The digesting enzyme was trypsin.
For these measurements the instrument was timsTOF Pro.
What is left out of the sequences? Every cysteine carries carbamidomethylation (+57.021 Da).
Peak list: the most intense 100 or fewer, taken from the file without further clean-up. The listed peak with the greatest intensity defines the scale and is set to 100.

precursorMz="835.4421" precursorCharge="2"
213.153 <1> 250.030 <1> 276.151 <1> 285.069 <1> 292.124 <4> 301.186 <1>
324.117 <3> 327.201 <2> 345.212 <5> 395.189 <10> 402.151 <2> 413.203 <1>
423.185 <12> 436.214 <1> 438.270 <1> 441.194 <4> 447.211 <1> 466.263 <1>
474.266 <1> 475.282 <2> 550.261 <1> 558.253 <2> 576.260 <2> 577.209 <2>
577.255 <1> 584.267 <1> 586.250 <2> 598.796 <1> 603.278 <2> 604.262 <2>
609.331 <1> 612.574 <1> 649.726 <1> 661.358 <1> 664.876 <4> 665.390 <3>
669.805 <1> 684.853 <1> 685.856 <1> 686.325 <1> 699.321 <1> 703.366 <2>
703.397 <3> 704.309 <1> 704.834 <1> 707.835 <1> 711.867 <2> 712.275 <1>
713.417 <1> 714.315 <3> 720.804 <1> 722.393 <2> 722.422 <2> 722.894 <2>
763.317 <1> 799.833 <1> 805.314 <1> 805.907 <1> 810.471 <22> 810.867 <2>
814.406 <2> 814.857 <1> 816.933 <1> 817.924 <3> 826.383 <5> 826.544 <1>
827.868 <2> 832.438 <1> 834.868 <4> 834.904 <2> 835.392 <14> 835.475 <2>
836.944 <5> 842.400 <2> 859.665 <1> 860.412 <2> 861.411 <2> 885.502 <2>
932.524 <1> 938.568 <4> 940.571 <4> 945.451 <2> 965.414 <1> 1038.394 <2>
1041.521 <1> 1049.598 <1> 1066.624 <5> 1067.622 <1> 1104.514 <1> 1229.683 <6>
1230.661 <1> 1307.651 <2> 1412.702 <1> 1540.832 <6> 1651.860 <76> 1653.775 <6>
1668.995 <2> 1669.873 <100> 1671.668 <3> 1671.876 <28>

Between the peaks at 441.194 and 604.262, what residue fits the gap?
The two peaks differ by 163.068; this matches tyrosine (Y), residue mass 163.063.

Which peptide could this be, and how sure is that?
* EPDVYQKPPTGLPTK - 0.99

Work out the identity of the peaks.
m/z 1669.873: p
m/z 810.471: y8
m/z 423.185: b4-H2O
m/z 1540.832: y14
m/z 1229.683: y11
m/z 345.212: y3
m/z 1066.624: y10
m/z 664.876: y12++
m/z 938.568: y9
m/z 441.194: b4
m/z 324.117: b3-H2O
m/z 722.894: y13++ 13C
m/z 722.393: y13++
m/z 711.867: b13++
m/z 1307.651: b12-H2O
m/z 586.250: b5-H2O
m/z 327.201: y3-H2O
m/z 860.412: b7
m/z 842.400: b7-H2O
m/z 603.278: internal-PDVYQ
m/z 604.262: b5
m/z 1049.598: y10-NH3
m/z 466.263: internal-PPTGL
m/z 1067.622: y10 13C
m/z 713.417: y7
m/z 413.203: a4

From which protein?
Adhesive plaque matrix protein-like (LOC109055520, A0A8C1Q9V8, Cyprinus carpio), residues 275 to 289; the same sequence is also encoded elsewhere (other genes: 4).

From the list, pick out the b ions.
b4, b5, b7 and b13.